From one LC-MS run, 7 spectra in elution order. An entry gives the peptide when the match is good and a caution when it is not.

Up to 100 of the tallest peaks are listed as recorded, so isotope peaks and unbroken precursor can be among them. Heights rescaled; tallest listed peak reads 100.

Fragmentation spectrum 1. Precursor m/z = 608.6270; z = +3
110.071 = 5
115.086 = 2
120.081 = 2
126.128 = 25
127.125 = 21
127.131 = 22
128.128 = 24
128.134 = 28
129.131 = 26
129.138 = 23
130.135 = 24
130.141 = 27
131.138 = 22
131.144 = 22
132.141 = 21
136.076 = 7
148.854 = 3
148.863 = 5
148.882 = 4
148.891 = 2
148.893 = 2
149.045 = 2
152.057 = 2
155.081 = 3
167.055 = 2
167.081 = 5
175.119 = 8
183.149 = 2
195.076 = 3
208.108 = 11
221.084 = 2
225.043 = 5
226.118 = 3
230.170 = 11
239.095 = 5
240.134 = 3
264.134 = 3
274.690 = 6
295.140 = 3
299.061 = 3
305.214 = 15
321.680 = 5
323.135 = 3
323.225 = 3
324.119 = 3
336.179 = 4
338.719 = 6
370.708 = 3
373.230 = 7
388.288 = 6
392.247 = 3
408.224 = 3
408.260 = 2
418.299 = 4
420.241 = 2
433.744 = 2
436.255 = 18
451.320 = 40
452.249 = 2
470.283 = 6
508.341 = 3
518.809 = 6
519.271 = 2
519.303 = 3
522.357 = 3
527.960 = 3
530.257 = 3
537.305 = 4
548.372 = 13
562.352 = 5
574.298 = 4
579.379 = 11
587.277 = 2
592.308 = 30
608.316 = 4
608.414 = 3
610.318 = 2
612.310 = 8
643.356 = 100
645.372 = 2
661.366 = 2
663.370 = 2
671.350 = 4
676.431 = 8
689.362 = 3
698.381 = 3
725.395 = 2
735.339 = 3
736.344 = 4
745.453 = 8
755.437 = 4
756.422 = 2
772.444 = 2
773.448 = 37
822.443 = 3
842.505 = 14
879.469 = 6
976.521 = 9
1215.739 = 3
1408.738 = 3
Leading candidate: [TMTpro]-MSS[Phospho]PPPS[Phospho]PQK[TMTpro]
ID confidence: good, 90%
Runners-up: [TMTpro]-MS[Phospho]SPPPS[Phospho]PQK[TMTpro] [speculative, 10%]
Localization is not certain.
Explained intensity: 53% | Protein match: Fibronectin type-III domain-containing protein 3A (Fndc3a, Q8BX90)
Peak labels (first sequence): 126.128 = reporter ion, 127.125 = reporter ion, 127.131 = reporter ion, 128.128 = reporter ion, 128.134 = reporter ion, 129.131 = reporter ion, 129.138 = reporter ion, 130.135 = reporter ion, 130.141 = reporter ion, 131.138 = reporter ion, 131.144 = reporter ion, 132.141 = reporter ion, 305.214 = intact tag, 338.719 = y3++, 373.230 = y4-H3PO4++, 408.260 = a1+, 436.255 = b1+, 451.320 = y1+, 470.283 = y6-H3PO4++, 518.809 = y7-H3PO4++, 519.271 = y6++, 562.352 = y2-NH3+, 579.379 = y2+, 592.308 = b3-H3PO4+, 676.431 = y3+, 689.362 = b4-H3PO4+, 745.453 = y4-H3PO4+, 842.505 = y5-H3PO4+

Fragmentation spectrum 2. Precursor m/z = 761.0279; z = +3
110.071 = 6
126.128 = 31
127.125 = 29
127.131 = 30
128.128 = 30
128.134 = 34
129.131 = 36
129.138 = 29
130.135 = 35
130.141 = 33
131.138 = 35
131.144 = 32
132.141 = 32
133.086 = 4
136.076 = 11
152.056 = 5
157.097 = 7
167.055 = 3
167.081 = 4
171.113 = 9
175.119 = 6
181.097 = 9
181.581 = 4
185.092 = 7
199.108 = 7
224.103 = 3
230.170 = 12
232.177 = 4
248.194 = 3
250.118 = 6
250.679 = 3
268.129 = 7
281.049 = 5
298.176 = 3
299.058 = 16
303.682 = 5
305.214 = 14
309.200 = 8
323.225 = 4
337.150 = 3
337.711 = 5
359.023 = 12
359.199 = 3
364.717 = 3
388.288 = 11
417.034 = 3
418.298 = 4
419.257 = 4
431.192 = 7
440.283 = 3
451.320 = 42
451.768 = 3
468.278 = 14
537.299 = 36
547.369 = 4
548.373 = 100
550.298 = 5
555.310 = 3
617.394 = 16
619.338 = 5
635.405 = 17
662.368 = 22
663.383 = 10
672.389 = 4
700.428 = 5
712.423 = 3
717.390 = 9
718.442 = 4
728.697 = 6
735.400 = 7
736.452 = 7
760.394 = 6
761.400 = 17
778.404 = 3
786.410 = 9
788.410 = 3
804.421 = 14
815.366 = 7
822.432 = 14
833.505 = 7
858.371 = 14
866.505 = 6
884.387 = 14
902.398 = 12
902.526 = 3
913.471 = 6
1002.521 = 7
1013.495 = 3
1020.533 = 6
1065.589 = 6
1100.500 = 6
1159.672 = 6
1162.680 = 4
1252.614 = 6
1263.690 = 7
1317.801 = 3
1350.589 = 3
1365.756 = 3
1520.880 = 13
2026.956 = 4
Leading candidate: [TMTpro]-YS[Phospho]PTSPTYS[Phospho]PTSPK[TMTpro]
ID confidence: firm, 98%
Explained intensity: 68% | Protein match: DNA-directed RNA polymerase II subunit RPB1 (Polr2a, P08775)
Peak labels: 126.128 = reporter ion, 127.125 = reporter ion, 127.131 = reporter ion, 128.128 = reporter ion, 128.134 = reporter ion, 129.131 = reporter ion, 129.138 = reporter ion, 130.135 = reporter ion, 130.141 = reporter ion, 131.138 = reporter ion, 131.144 = reporter ion, 132.141 = reporter ion, 136.076 = Y immonium, 157.097 = internal SP-CO, 167.081 = internal SP-H2O, 171.113 = internal PT-CO, 181.097 = internal PT-H2O, 185.092 = internal SP, 199.108 = internal PT, 305.214 = intact tag, 309.200 = y3-H2O++, 440.283 = a1+, 451.320 = y1+, 451.768 = y6-H3PO4++, 468.278 = b1+, 537.299 = b2-H3PO4+, 548.373 = y2+, 617.394 = y3-H2O+, 635.405 = y3+, 718.442 = y4-H2O+, 735.400 = b4-H3PO4+, 736.452 = y4+, 815.366 = b4-H2O+, 822.432 = b5-H3PO4+, 833.505 = y5+, 902.398 = b5-H2O+, 902.526 = y6-H3PO4+, 1020.533 = b7-H3PO4+, 1065.589 = y7-H3PO4+, 1100.500 = b7-H2O+, 1263.690 = y9-H3PO4+, 1350.589 = b9-H3PO4+

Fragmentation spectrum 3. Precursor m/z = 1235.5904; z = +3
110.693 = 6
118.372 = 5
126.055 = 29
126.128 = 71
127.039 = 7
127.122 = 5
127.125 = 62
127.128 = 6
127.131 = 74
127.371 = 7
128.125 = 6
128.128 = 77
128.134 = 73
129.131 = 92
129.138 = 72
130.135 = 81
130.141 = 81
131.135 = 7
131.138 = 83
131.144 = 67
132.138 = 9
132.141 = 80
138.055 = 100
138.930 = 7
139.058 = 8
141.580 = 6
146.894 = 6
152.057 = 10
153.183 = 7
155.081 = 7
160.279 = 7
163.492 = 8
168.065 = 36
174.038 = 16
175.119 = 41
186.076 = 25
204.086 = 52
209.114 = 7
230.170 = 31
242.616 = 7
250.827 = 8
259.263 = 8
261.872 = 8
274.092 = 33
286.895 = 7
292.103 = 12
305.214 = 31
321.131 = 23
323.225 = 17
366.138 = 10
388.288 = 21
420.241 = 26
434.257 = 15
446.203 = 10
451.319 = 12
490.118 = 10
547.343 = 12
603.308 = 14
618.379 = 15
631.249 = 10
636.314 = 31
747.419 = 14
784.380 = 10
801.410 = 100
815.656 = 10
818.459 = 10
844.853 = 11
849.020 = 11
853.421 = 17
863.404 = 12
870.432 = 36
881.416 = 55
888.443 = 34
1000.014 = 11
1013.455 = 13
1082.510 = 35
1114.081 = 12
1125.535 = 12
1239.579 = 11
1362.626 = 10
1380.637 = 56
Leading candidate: [TMTpro]-DTDSGTPFNSPVSANK[TMTpro]PSNPDS[Phospho]PTGEIER
ID confidence: good, 85%
Explained intensity: 66% | Protein match: Poly(A) polymerase gamma (Papolg, Q6PCL9)
Peak labels: 126.128 = reporter ion, 127.122 = reporter ion, 127.125 = reporter ion, 127.128 = reporter ion, 127.131 = reporter ion, 128.125 = reporter ion, 128.128 = reporter ion, 128.134 = reporter ion, 129.131 = reporter ion, 129.138 = reporter ion, 130.135 = reporter ion, 130.141 = reporter ion, 131.135 = reporter ion, 131.138 = reporter ion, 131.144 = reporter ion, 132.138 = reporter ion, 132.141 = reporter ion, 175.119 = y1+, 305.214 = intact tag, 420.241 = b1+, 446.203 = internal PFNS, 603.308 = y5+, 636.314 = b3+, 784.380 = y7-NH3+, 801.410 = y7+, 853.421 = a6+, 863.404 = b6-H2O+, 870.432 = y8-H3PO4+, 881.416 = b6+, 1082.510 = y10-H3PO4+, 1114.081 = b16++, 1125.535 = b8+, 1239.579 = b9+, 1380.637 = y13-H3PO4+

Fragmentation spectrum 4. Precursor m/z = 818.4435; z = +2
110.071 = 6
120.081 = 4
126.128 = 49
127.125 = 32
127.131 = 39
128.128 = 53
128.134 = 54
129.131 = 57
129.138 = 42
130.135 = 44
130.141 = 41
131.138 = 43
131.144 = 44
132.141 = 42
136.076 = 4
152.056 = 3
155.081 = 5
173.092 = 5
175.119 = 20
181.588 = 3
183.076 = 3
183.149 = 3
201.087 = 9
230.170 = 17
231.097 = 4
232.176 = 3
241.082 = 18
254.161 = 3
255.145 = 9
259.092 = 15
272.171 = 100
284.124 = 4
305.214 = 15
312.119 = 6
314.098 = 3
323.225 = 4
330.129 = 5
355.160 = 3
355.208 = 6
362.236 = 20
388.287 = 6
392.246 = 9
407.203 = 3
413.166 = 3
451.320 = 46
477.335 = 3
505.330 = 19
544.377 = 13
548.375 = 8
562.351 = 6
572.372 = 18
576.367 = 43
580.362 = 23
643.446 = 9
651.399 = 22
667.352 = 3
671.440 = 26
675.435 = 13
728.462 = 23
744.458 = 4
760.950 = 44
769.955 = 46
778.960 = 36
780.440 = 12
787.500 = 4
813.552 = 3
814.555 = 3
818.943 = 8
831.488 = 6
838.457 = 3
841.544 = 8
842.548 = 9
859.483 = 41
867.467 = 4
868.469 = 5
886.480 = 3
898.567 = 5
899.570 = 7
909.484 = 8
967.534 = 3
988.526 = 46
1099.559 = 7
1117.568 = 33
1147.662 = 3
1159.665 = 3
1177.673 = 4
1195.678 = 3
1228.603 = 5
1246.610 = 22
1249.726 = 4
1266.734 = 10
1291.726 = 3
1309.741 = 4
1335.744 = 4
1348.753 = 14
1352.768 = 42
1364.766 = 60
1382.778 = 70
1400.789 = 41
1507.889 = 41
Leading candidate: [TMTpro]-GPLVGIGPTST[Phospho]PR
ID confidence: good, 95%
Explained intensity: 46% | Protein match: Nuclear pore complex protein Nup133 (Nup133, Q8R0G9)
Peak labels: 126.128 = reporter ion, 127.125 = reporter ion, 127.131 = reporter ion, 128.128 = reporter ion, 128.134 = reporter ion, 129.131 = reporter ion, 129.138 = reporter ion, 130.135 = reporter ion, 130.141 = reporter ion, 131.138 = reporter ion, 131.144 = reporter ion, 132.141 = reporter ion, 175.119 = y1+, 254.161 = y2-H2O+, 255.145 = y2-NH3+, 272.171 = y2+, 305.214 = intact tag, 355.208 = y3-H3PO4+, 362.236 = b1+, 544.377 = a3+, 572.372 = b3+, 643.446 = a4+, 671.440 = b4+, 728.462 = b5+, 813.552 = a6+, 841.544 = b6+, 867.467 = y9-H3PO4+, 898.567 = b7+, 1266.734 = b11-H3PO4+

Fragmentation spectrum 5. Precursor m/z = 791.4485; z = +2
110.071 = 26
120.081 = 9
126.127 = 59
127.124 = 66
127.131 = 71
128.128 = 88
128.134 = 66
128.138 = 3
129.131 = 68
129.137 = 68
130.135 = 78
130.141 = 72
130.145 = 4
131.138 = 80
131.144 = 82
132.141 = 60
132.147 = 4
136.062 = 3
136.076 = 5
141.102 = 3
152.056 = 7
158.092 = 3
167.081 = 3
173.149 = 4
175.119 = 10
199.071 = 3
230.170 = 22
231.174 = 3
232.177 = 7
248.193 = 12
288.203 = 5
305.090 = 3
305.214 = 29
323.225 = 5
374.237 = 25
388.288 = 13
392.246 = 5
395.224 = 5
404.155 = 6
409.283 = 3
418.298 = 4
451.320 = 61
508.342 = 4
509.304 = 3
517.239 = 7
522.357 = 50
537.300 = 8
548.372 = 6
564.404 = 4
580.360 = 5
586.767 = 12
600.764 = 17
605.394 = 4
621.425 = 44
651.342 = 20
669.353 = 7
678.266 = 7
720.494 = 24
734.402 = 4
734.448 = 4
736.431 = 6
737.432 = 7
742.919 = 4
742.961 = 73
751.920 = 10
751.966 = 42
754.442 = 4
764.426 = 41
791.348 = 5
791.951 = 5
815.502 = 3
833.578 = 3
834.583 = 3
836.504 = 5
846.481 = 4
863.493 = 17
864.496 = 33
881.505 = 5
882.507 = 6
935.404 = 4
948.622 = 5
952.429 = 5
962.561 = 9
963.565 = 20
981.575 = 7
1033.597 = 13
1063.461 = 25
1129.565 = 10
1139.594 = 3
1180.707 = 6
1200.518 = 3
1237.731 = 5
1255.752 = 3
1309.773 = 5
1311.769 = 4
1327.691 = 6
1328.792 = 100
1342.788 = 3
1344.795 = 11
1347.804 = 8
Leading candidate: [TMTpro]-S[Phospho]YNLVVAK[TMTpro]
ID confidence: firm, 99%
Explained intensity: 62% | Protein match: Band 4.1-like protein 2 (Epb41l2, O70318)
Peak labels: 126.127 = reporter ion, 127.124 = reporter ion, 127.131 = reporter ion, 128.128 = reporter ion, 128.134 = reporter ion, 128.138 = reporter ion, 129.131 = reporter ion, 129.137 = reporter ion, 130.135 = reporter ion, 130.141 = reporter ion, 130.145 = reporter ion, 131.138 = reporter ion, 131.144 = reporter ion, 132.141 = reporter ion, 132.147 = reporter ion, 136.076 = Y immonium, 305.214 = intact tag, 451.320 = y1+, 522.357 = y2+, 537.300 = b2-H3PO4+, 621.425 = y3+, 651.342 = b3-H3PO4+, 720.494 = y4+, 764.426 = b4-H3PO4+, 833.578 = y5+, 834.583 = y5+ isotope, 863.493 = b5-H3PO4+, 962.561 = b6-H3PO4+, 1033.597 = b7-H3PO4+

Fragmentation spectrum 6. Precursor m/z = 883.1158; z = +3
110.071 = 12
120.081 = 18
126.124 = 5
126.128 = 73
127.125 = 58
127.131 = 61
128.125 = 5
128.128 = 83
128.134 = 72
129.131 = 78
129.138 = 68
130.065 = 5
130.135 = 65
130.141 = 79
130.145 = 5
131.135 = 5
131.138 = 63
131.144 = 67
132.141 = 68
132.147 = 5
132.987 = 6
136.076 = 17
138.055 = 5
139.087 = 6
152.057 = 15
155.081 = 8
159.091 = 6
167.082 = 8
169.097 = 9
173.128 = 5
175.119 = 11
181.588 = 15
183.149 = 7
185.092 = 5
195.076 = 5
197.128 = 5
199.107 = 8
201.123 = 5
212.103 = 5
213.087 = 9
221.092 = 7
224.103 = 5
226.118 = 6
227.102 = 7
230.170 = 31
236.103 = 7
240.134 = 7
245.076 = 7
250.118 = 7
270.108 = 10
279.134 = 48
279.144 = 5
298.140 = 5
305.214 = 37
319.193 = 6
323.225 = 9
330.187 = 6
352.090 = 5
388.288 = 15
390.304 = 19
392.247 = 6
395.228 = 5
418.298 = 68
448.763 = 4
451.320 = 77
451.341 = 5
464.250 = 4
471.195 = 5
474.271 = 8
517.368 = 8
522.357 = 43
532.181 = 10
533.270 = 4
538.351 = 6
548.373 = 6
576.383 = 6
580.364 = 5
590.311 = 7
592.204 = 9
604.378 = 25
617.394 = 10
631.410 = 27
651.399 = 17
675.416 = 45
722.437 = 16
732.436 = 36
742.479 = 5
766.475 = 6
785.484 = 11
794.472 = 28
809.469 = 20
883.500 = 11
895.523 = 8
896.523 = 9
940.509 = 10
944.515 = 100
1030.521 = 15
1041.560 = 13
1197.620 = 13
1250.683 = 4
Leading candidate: [TMTpro]-LWAGPDPSS[Phospho]PTLTMSAEAK[TMTpro]
ID confidence: fair, 70%
Runners-up: [TMTpro]-LWAGPDPS[Phospho]SPTLTMSAEAK[TMTpro] [speculative, 20%]; [TMTpro]-LWAGPDPSSPT[Phospho]LTMSAEAK[TMTpro] [speculative, 5%]
Localization is not certain.
Peak labels (first sequence): 126.124 = reporter ion, 126.128 = reporter ion, 127.125 = reporter ion, 127.131 = reporter ion, 128.125 = reporter ion, 128.128 = reporter ion, 128.134 = reporter ion, 129.131 = reporter ion, 129.138 = reporter ion, 130.135 = reporter ion, 130.141 = reporter ion, 130.145 = reporter ion, 131.135 = reporter ion, 131.138 = reporter ion, 131.144 = reporter ion, 132.141 = reporter ion, 132.147 = reporter ion, 155.081 = internal GP, 159.091 = W immonium, 167.082 = internal PS-H2O, 185.092 = internal PS, 199.107 = internal PT, 213.087 = internal PD, 226.118 = internal AGP, 270.108 = internal GPD, 305.214 = intact tag, 352.090 = internal PSS[Phospho], 390.304 = a1+, 418.298 = b1+, 451.320 = y1+, 522.357 = y2+, 576.383 = a2+, 604.378 = b2+, 651.399 = y3+, 675.416 = b3+, 722.437 = y4+, 732.436 = b4+, 809.469 = y5+, 940.509 = y6+, 944.515 = b6+, 1041.560 = b7+, 1197.620 = b9-H3PO4+

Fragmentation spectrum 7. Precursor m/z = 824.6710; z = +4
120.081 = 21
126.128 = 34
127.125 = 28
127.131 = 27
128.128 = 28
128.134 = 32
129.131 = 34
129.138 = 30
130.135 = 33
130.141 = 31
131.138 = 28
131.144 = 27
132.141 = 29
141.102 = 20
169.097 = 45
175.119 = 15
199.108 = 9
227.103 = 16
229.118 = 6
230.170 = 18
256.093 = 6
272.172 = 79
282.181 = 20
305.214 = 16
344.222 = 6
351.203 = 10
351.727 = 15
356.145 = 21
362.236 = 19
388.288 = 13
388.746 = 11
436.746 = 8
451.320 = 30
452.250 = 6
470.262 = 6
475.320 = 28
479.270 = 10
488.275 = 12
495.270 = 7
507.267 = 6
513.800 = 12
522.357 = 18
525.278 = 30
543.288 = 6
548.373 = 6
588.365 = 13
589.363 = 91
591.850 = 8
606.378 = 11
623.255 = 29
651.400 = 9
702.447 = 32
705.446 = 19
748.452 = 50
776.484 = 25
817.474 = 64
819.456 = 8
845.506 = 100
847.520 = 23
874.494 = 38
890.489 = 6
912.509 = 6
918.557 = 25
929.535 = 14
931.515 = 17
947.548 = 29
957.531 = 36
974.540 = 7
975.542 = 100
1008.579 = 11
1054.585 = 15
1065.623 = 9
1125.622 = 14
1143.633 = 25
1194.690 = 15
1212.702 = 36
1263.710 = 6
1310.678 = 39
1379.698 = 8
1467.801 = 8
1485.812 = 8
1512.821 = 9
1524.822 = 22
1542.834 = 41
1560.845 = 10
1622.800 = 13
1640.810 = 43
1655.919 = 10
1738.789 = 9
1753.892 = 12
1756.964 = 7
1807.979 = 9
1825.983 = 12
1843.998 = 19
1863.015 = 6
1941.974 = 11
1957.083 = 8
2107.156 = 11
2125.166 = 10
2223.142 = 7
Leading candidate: [TMTpro]-GLNLDGTPALSTLGGFS[Phospho]PASK[TMTpro]PSS[Phospho]PR
ID confidence: fair, 80%
Runners-up: [TMTpro]-GLNLDGTPALSTLGGFS[Phospho]PASK[TMTpro]PS[Phospho]SPR [speculative, 15%]
Localization is not certain.
Protein match: Cyclin-L1 (Ccnl1, Q52KE7)
Peak labels (first sequence): 120.081 = F immonium, 126.128 = reporter ion, 127.125 = reporter ion, 127.131 = reporter ion, 128.128 = reporter ion, 128.134 = reporter ion, 129.131 = reporter ion, 129.138 = reporter ion, 130.135 = reporter ion, 130.141 = reporter ion, 131.138 = reporter ion, 131.144 = reporter ion, 132.141 = reporter ion, 141.102 = internal PA-CO, 169.097 = internal PA, 175.119 = y1+, 199.108 = internal TP, 229.118 = internal LD, 272.172 = y2+, 282.181 = internal PAL, 305.214 = intact tag, 362.236 = b1+, 470.262 = internal PALST, 475.320 = b2+, 525.278 = y5-H3PO4+, 589.363 = b3+, 623.255 = y5+, 702.447 = b4+, 817.474 = b5+, 874.494 = b6+, 947.548 = a7+, 957.531 = b7-H2O+, 975.542 = b7+, 1054.585 = b8-H2O+, 1125.622 = b9-H2O+, 1143.633 = b9+, 1212.702 = y9-H3PO4+, 1310.678 = y9+, 1379.698 = y10-H3PO4+, 1640.810 = y13-H3PO4+, 1738.789 = y13+, 1753.892 = y14-H3PO4+, 1941.974 = y16-H3PO4+

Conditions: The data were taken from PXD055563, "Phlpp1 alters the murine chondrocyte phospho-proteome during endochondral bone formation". Origin (species): Mus musculus. The sample: material: chondrocytes; extract: phosphopeptide enriched (Fe-NTA); fraction: 05. Protease: trypsin. The mass spectrometer was Orbitrap Fusion Lumos.